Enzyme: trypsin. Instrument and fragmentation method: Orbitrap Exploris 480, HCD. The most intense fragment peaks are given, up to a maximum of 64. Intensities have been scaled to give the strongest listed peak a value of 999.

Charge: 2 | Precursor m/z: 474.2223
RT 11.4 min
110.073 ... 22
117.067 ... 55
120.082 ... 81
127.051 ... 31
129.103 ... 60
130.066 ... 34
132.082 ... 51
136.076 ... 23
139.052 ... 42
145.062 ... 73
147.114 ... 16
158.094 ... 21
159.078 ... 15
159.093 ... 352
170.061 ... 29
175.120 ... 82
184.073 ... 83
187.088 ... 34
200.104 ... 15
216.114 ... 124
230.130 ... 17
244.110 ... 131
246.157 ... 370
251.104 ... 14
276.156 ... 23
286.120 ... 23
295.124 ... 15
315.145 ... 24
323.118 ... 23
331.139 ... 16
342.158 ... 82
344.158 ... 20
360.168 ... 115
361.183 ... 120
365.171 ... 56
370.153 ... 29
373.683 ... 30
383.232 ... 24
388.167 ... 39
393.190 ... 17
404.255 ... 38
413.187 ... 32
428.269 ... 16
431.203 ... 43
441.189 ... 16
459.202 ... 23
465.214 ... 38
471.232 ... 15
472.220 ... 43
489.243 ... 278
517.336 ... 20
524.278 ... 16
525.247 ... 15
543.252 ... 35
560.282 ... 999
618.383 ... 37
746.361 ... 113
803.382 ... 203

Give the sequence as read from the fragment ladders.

Precursor: m/z 474.2223; charge: 2+; neutral mass: 946.430 Da.

For the y series, read from the C-terminus and start from water plus a proton (19.018):
y1 175.120: +156.102 = R
y2 246.157: +71.037 = A
y3 361.183: +115.026 = D
y4 489.243: +128.060 = Q
y5 560.282: +71.039 = A
y6 746.361: +186.079 = W
y7 803.382: +57.021 = G
Delta mass, final y ion to intact peptide (MH+): 144.06 = perhaps G + S (order unknown)

We read the b series from the N-terminus, starting from a proton (1.007):
b2 145.062: +144.055 = perhaps G + S (order unknown)
b4 388.167: +243.105 = perhaps D + K, or D + Q, or E + N, or G + W (order unknown)
b5 459.202: +71.035 = A

Together the steps give {144.055}GWAQDAR, with each open stretch written as its mass.

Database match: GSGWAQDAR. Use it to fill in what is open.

GS accounts for the 144.055 gap (calc. 144.053).
Calculated mass 946.426 Da; observed 946.430 Da.

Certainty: 99%
Annotated peaks:
117.067 a2
127.051 b2-H2O
145.062 b2
158.094 y1-NH3
159.093 imm. W
175.120 y1
184.073 b3-H2O
200.104 int. AQ
216.114 int. GW-CO
244.110 int. GW
246.157 y2
315.145 int. GWA
331.139 int. SGW
344.158 y3-NH3
360.168 a4
361.183 y3
365.171 y6-NH3²⁺
370.153 b4-H2O
373.683 y6²⁺
388.167 b4
393.190 y7-H2O²⁺
431.203 a5
441.189 b5-H2O
459.202 b5
465.214 parent-H2O²⁺
471.232 y4-H2O
472.220 y4-NH3
489.243 y4
543.252 y5-NH3
560.282 y5
746.361 y6
803.382 y7